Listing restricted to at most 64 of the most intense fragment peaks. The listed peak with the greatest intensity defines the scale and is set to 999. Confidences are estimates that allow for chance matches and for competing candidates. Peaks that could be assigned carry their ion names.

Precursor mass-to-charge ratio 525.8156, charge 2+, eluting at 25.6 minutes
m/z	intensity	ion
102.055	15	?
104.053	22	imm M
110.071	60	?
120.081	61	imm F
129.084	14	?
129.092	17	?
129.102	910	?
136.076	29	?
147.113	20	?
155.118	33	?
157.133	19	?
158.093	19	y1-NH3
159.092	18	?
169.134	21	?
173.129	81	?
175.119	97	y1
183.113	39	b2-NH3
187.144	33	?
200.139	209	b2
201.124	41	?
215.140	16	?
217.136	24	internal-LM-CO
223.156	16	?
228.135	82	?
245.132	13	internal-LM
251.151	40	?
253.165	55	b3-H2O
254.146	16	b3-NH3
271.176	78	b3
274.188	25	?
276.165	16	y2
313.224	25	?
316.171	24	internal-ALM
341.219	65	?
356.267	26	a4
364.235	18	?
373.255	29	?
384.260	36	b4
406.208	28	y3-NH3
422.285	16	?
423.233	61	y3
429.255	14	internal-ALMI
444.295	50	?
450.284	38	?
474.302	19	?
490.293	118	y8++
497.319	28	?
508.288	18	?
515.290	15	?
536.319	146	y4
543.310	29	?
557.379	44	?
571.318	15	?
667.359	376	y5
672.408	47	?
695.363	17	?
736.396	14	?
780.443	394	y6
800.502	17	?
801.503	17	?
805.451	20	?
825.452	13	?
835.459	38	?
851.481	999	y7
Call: AKALMIFTR
Chance of being right: 90%
Molecular formula: C48H83N13O11S; Calculated monoisotopic mass: 1049.6056 Da; Error: +10.5 ppm; Source protein: Type II secretion system protein (Amuc_1584, B2ULL7); Species: Akkermansia muciniphila; Residues the ladder does not order: none
Looks chimeric with: AKLHIFDNQTEKDLAVVR/4 at m/z 525.04, with y2 274.188, b3 313.224, y3 373.255, y4 444.295, b4 450.284, y5 557.379, y6 672.408, y7 800.502

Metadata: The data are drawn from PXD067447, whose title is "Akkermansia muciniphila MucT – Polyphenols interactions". The sample originates from Akkermansia muciniphila ATCC BAA-835. The sample was digested using trypsin. Peptides were fragmented with HCD and the spectra were recorded on Orbitrap Exploris 480.